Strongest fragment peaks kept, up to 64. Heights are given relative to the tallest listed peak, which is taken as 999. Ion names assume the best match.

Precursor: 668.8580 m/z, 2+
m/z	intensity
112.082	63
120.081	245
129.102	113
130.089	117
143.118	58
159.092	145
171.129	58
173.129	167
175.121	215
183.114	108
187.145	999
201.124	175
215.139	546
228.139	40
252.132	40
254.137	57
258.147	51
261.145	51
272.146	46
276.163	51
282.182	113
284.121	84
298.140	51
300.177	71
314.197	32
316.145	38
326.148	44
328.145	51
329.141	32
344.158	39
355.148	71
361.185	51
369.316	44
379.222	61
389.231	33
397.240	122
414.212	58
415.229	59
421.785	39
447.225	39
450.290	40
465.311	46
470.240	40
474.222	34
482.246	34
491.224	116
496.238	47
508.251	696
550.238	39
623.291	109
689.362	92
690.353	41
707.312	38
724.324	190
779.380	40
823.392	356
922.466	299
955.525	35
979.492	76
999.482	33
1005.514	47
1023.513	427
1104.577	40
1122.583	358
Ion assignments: 175.12 (y(1)+), 361.19 (y(3)+), 508.25 (y(4)+), 724.32 (y(6)+), 823.39 (y(7)+), 922.47 (y(8)+), 1023.51 (y(9)+), 1122.58 (y(10)+), 215.14 (b(2)+), 344.16 (y(3)-NH3+), 491.22 (y(4)-NH3+), 707.31 (y(6)-NH3+), 1005.51 (y(9)-H2O+), 1104.58 (y(10)-H2O+), 397.24 (b(4)-H2O+), 187.15 (a(2)+), 173.13 (int. VT-CO), 183.11 (int. VT-H2O), 201.12 (int. VT), 120.08 (F immonium)
Call: TIVTVVTDFGER 0.99
Modifications: none
Precursor error: -1.5 ppm
Protein: Cysteine synthase (Cgl2562, Q8NML1)
Protein's organism: Corynebacterium glutamicum
Order taken from the database: T1-I2, T7-D8, G10-E11

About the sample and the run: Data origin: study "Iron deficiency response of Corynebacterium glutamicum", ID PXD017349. Sampled organism(s): Corynebacterium glutamicum ATCC 13032. Sample details: strain: ATCC 13032; genotype: wild type; material: cells; medium: glucose minimal medium; time: late exponential phase; treatment: regular iron; dose: 36 µM iron. The peptides come from proteins digested with trypsin. Run on TripleTOF 6600.